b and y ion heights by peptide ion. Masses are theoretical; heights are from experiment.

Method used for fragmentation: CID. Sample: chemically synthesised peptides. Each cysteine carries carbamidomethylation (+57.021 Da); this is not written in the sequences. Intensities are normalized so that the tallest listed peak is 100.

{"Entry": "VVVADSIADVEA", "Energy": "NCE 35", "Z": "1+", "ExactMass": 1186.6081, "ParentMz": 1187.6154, "peaks": {"484.277": [2, "b5"],"571.309": [1, "b6"],"684.393": [13, "b7"],"755.430": [9, "b8"],"870.457": [53, "b9"],"890.410": [2, "y9"],"969.525": [100, "b10"],"989.479": [1, "y10"],"1098.568": [71, "b11"]}}

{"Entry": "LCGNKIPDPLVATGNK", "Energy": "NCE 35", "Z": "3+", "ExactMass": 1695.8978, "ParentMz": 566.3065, "peaks": {"261.156": [2, "y2"],"274.122": [10, "b2"],"295.169": [2, "y6 2+"],"318.177": [4, "y3"],"331.143": [1, "b3"],"343.686": [4, "b6 2+"],"392.213": [3, "b7 2+"],"400.237": [48, "y8 2+"],"419.225": [10, "y4"],"445.186": [4, "b4"],"449.726": [32, "b8 2+"],"457.751": [4, "y9 2+"],"490.262": [33, "y5"],"498.253": [17, "b9 2+"],"506.277": [50, "y10 2+"],"554.795": [37, "b10 2+"],"573.281": [7, "b5"],"589.330": [40, "y6"],"604.329": [9, "b11 2+"],"626.867": [4, "y12 2+"],"639.847": [5, "b12 2+"],"683.888": [3, "y13 2+"],"686.365": [51, "b6"],"690.371": [4, "b13 2+"],"702.414": [8, "y7"],"712.399": [100, "y14 2+"],"775.903": [6, "b15 2+"],"783.418": [4, "b7"],"792.414": [28, "y15 2+"],"799.467": [47, "y8"],"898.445": [21, "b8"],"914.494": [4, "y9"],"995.498": [2, "b9"],"1011.547": [15, "y10"],"1108.582": [2, "b10"],"1124.631": [2, "y11"]}}

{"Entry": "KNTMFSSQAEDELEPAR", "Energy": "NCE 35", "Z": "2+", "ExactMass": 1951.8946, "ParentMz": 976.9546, "peaks": {"343.209": [48, "y3"],"344.193": [6, "b3"],"462.716": [2, "b8 2+"],"472.251": [23, "y4"],"475.233": [4, "b4"],"498.234": [2, "b9 2+"],"515.246": [1, "y9 2+"],"562.756": [2, "b10 2+"],"579.275": [2, "y10 2+"],"585.336": [20, "y5"],"620.269": [1, "b11 2+"],"622.302": [9, "b5"],"622.791": [4, "y11 2+"],"666.307": [3, "y12 2+"],"684.790": [3, "b12 2+"],"709.334": [10, "b6"],"714.378": [74, "y6"],"739.842": [2, "y13 2+"],"741.332": [2, "b13 2+"],"796.366": [10, "b7"],"805.854": [6, "b14 2+"],"829.405": [41, "y7"],"854.380": [8, "b15 2+"],"855.886": [5, "y15 2+"],"889.899": [7, "b16 2+"],"912.907": [74, "y16 2+"],"924.424": [21, "b8"],"958.448": [95, "y8"],"995.461": [10, "b9"],"1029.485": [64, "y9"],"1124.504": [16, "b10"],"1157.543": [20, "y10"],"1239.531": [47, "b11"],"1244.575": [59, "y11"],"1331.607": [100, "y12"],"1368.574": [12, "b12"],"1478.676": [60, "y13"],"1481.658": [14, "b13"],"1609.716": [20, "y14"],"1610.700": [57, "b14"],"1710.764": [21, "y15"],"1778.790": [9, "b16"],"1824.807": [10, "y16"]}}

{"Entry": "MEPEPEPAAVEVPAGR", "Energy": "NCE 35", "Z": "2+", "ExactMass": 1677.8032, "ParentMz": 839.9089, "peaks": {"400.230": [6, "y4"],"483.772": [3, "y10 2+"],"487.186": [3, "b4"],"499.299": [2, "y5"],"596.820": [17, "y12 2+"],"628.341": [3, "y6"],"709.867": [100, "y14 2+"],"713.281": [3, "b6"],"727.410": [3, "y7"],"774.389": [1, "y15 2+"],"798.447": [2, "y8"],"952.408": [2, "b9"],"966.537": [10, "y10"],"1051.476": [2, "b10"],"1180.519": [5, "b11"],"1192.632": [21, "y12"],"1279.588": [6, "b12"],"1418.727": [2, "y14"]}}

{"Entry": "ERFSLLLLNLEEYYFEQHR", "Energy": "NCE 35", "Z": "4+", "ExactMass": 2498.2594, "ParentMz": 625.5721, "peaks": {"317.171": [1, "b5 2+"],"373.713": [8, "b6 2+"],"430.255": [26, "b7 2+"],"440.236": [1, "y3"],"486.797": [16, "b8 2+"],"509.900": [5, "y11 3+"],"520.251": [2, "b4"],"521.741": [3, "y7 2+"],"543.819": [11, "b9 2+"],"547.595": [26, "y12 3+"],"586.262": [45, "y8 2+"],"600.361": [17, "b10 2+"],"633.336": [13, "b5"],"650.783": [18, "y9 2+"],"707.325": [21, "y10 2+"],"729.404": [1, "b12 2+"],"746.420": [27, "b6"],"764.347": [100, "y11 2+"],"775.723": [7, "b18 3+"],"820.889": [88, "y12 2+"],"859.504": [21, "b7"],"877.431": [52, "y13 2+"],"879.411": [2, "y6"],"933.973": [7, "y14 2+"],"972.588": [2, "b8"],"990.515": [1, "y15 2+"],"1086.631": [1, "b9"]}}

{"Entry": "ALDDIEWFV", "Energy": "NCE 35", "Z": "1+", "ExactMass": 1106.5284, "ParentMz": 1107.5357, "peaks": {"415.182": [2, "b4"],"451.234": [1, "y3"],"528.266": [2, "b5"],"580.277": [4, "y4"],"657.309": [16, "b6"],"693.361": [2, "y5"],"843.388": [67, "b7"],"990.457": [100, "b8"],"1036.499": [2, "y8"]}}